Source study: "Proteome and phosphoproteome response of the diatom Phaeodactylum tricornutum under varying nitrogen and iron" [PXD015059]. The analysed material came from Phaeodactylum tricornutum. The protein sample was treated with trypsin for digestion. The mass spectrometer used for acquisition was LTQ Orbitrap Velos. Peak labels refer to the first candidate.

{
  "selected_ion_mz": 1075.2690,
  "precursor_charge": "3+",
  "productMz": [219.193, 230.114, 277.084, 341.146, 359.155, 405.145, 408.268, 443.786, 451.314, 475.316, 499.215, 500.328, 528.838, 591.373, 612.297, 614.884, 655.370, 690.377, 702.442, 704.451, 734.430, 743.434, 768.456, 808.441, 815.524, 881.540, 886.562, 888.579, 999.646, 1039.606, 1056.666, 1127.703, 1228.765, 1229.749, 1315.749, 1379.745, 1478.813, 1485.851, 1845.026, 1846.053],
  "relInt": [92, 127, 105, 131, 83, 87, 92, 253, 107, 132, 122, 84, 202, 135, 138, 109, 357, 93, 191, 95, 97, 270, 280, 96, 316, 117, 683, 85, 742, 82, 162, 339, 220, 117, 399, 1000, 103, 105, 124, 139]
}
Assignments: 451.31 = y1+ +K(+304.21), 655.37 = y3+ +GM(+15.99), 768.46 = y4+ +L, 881.54 = y5+ +I, 1039.61 = y7+ +SA, 1379.75 = y10+ +PDQ, 690.38 = y10++, 1478.81 = y11+ +V, 475.32 = b2+ +(+304.21)-GI, 702.44 = b5+ +GGI, 815.52 = b6+ +L, 886.56 = b7+ +A, 999.65 = b8+ +I, 1056.67 = b9+ +G, 1127.70 = b10+ +A, 1485.85 = b13+ +TQE, 1845.03 = b16+ +M(+15.99)IV, 591.37 = y3-CH4SO+, 888.58 = y6-CH4SO+, 1315.75 = y10-CH4SO+, 230.11 = internal-TQ, 277.08 = internal-EM(+15.99), 341.15 = internal-PDQ, 359.16 = internal-TQE, 405.15 = internal-QEM(+15.99), 499.22 = internal-PDQSA, 612.30 = internal-PDQSAI
Peptide candidates:
#1 (+304.21)-GIGGILAIGATQEM(+15.99)IVPDQSAILGM(+15.99)K(+304.21) (confidence 99%)
Modifications: an iTRAQ 8-plex tag on the N-terminus, oxidation on M14, oxidation on M25 and an iTRAQ 8-plex tag on K26
Molecular formula: C127[13C]14H243N35[15N]2O43S2
Error: +1.1 ppm
Share of listed intensity explained: 77%
Stretches of unproven order: G1-I2, G3-I5, T11-E13, M14-I15, P17-Q19, S20-A21, G24-M25